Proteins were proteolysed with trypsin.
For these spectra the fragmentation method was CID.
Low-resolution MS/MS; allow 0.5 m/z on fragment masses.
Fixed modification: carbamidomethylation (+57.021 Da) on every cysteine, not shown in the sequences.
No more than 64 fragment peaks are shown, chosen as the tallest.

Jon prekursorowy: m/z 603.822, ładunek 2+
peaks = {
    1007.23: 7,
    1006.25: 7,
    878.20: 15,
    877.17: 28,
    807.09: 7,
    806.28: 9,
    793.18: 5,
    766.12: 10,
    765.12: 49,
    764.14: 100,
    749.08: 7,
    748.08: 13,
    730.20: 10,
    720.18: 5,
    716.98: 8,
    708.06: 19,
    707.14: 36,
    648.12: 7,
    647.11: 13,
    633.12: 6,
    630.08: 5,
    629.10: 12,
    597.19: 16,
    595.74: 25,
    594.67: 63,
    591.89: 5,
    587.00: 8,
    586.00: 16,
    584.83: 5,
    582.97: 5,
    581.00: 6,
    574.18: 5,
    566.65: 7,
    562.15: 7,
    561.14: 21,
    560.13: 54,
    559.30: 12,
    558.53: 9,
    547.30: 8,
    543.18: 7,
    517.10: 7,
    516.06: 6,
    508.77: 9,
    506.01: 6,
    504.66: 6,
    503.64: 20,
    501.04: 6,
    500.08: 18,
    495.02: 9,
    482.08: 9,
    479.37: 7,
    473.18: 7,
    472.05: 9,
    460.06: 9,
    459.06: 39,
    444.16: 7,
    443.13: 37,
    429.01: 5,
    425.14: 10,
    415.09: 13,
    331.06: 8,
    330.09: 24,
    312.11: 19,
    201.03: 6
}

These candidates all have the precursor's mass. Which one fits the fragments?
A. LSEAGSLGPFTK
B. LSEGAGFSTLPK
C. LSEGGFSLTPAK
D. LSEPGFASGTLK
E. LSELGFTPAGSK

Which one? E, LSELGFTPAGSK. Ion matches (b and y): 8 for A, 7 for B, 7 for C, 6 for D and 14 for E.

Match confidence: firm, 99%
What each peak is: {"201.03": "b2", "330.09": "b3", "415.09": "a4", "425.14": "b4-H2O", "443.13": "b4", "444.16": "b4+i", "459.06": "y5", "460.06": "y5+i", "472.05": "a5", "482.08": "b5-H2O", "500.08": "b5", "501.04": "b5+i", "503.64": "y10^2", "543.18": "y6-NH3", "547.30": "y11^2", "560.13": "y6", "561.14": "y6+i", "594.67": "prec-H2O^2", "629.10": "b6-H2O", "630.08": "b6-H2O+i", "647.11": "b6", "648.12": "b6+i", "707.14": "y7", "708.06": "y7+i", "720.18": "a7", "730.20": "b7-H2O", "748.08": "b7", "749.08": "b7+i", "764.14": "y8", "765.12": "y8+i", "877.17": "y9", "878.20": "y9+i", "1006.25": "y10"}